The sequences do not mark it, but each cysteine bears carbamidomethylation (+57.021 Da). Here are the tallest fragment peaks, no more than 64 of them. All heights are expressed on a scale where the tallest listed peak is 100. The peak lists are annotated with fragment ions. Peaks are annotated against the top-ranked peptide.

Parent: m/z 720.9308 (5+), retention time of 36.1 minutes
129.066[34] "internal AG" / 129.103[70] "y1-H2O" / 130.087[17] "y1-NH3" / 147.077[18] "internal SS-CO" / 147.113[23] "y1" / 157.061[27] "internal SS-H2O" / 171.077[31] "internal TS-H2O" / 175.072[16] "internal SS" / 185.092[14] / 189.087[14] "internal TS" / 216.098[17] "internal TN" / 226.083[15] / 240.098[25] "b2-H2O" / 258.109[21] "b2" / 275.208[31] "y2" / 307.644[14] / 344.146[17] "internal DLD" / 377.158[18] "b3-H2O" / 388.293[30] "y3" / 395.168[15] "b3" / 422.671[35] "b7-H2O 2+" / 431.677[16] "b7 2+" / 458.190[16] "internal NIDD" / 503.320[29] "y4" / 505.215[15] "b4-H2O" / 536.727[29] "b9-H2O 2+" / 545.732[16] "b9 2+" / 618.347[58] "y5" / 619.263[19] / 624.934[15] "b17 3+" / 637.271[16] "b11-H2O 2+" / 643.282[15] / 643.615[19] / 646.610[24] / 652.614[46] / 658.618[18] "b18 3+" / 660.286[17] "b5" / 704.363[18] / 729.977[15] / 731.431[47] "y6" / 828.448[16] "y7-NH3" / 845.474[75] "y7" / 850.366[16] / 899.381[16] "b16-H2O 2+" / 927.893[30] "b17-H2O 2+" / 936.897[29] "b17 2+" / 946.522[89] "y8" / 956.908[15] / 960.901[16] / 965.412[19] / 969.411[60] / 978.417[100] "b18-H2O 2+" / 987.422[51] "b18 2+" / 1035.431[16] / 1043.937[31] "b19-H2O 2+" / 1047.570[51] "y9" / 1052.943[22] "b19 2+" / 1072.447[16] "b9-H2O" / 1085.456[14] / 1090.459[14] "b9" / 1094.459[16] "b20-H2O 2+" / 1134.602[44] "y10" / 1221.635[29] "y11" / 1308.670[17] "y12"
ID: EQHQHSDLDSNQTHSAGTMTSSSSTTNIDDLKK
ID confidence: 99%
Elemental formula: C143H230N46O61S
Calculated monoisotopic mass: 3599.6030 Da
Precursor error: +4.0 ppm
Matched intensity: 80%
Backbone bonds with an ion: 20 of 32
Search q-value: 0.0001
Order not fixed by the main ion series: E1-Q2, Q4-H5, S6-D7, L8-D9, S10-G17, T20-S21

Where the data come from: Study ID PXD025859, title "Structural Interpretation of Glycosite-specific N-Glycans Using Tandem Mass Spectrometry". Sample details: organism: Mus musculus; material: brain; treatment: hexosaminidase. Proteolytic enzyme: trypsin. MS2 spectra: HCD, acquired on Orbitrap Fusion Lumos.